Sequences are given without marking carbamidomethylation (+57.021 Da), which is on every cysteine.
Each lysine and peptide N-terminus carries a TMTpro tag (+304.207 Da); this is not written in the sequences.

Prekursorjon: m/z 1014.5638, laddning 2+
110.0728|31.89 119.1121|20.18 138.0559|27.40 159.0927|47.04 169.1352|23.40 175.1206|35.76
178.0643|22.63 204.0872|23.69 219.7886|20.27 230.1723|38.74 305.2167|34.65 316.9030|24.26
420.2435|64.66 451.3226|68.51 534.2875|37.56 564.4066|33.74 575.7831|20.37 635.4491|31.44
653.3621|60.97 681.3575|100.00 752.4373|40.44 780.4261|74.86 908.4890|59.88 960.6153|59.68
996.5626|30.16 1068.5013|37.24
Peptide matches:
1. DNFVQCPVEALK (high, 99%)
Modifications: only the fixed ones; Calculated mass: 2027.1007 Da; Error: +6.1 ppm; Share of listed intensity explained: 59%; Neutral mass: 2027.113 Da
Labelled peaks: [(681.3575, "b3"), (780.4261, "b4"), (451.3226, "y1"), (420.2435, "b1"), (653.3621, "a3"), (908.4890, "b5"), (960.6153, "y6"), (534.2875, "b2"), (305.2167, "cleaved tag"), (564.4066, "y2"), (635.4491, "y3")]

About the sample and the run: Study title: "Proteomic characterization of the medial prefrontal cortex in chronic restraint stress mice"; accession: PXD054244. Sample from Mus musculus. Experimental condition: material: medial prefrontal cortex. Digest: trypsin. Note that the instrument was Orbitrap Fusion Lumos.